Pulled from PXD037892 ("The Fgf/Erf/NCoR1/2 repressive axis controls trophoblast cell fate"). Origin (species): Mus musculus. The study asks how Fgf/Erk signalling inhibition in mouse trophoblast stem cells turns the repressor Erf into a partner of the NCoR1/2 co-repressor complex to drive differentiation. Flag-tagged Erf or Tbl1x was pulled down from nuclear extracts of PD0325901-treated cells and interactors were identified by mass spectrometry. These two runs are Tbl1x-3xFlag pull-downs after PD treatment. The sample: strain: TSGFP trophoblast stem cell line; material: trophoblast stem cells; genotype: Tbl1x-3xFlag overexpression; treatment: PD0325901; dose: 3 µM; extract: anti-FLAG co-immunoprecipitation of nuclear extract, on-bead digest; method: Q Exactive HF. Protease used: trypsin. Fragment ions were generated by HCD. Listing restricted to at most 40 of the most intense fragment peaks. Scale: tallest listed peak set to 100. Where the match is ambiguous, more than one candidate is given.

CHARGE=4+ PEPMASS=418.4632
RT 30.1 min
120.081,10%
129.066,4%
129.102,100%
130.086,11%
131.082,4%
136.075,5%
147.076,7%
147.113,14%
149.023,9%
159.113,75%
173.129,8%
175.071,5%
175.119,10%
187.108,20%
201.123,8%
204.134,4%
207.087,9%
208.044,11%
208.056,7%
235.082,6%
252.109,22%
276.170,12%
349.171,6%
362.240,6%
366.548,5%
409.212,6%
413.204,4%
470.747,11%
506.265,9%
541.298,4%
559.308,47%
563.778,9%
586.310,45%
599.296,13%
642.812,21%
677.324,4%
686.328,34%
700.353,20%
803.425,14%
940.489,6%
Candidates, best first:
1. SVISSADAHGGPTESKK (very high)
Modifications: none
Error: -2.1 ppm
Explained intensity: 59%
Neutral mass: 1669.824 Da
Order not fixed by the main ion series: S1-V2, G10-E14, S15-K16
Assigned peaks: 129.102 = y(1)-H2O | 130.086 = y(1)-NH3 | 147.113 = y(1) | 159.113 = a(2) | 187.108 = b(2) | 252.109 = int. HGG | 362.240 = y(3) | 470.747 = y(9)(2+) | 506.265 = y(10)(2+) | 563.778 = y(11)(2+) | 599.296 = y(12)(2+) | 642.812 = y(13)(2+) | 677.324 = y(14)-H2O(2+) | 686.328 = y(14)(2+) | 803.425 = y(8) | 940.489 = y(9)